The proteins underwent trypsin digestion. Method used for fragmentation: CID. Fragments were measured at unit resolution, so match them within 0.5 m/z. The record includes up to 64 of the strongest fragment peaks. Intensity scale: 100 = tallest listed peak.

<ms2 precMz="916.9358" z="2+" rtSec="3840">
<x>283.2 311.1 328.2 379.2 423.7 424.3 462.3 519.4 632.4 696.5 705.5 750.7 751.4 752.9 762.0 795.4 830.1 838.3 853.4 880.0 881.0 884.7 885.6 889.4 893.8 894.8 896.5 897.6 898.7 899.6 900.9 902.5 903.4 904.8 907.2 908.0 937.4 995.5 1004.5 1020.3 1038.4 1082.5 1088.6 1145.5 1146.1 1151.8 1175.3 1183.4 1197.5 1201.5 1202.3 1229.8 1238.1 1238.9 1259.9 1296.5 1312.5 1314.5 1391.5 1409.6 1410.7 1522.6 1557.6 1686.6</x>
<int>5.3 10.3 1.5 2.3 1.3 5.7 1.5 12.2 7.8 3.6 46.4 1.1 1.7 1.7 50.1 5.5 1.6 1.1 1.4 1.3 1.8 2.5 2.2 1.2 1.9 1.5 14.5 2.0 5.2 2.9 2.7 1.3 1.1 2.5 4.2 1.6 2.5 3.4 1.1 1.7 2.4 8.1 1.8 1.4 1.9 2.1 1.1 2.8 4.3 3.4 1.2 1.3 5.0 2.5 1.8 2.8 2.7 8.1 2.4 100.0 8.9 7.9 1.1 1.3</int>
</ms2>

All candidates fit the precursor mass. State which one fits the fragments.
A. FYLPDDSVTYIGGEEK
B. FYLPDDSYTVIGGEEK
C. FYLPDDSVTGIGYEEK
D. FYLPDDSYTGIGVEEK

A (FYLPDDSVTYIGGEEK). Matched b and y ions stand at 23 for A, 19 for B, 18 for C and 14 for D.

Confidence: 0.99
Peak labels: 283.2: a2 | 311.1: b2 | 424.3: b3 | 519.4: y5 | 632.4: y6 | 696.5: y13-H2O++ | 705.5: y13++ | 762.0: y14++ | 795.4: y7 | 896.5: y8 | 897.6: y8 isotope | 937.4: b8 | 995.5: y9 | 1038.4: b9 | 1082.5: y10 | 1183.4: b10-H2O | 1197.5: y11 | 1201.5: b10 | 1296.5: b11-H2O | 1312.5: y12 | 1314.5: b11 | 1391.5: y13-H2O | 1409.6: y13 | 1522.6: y14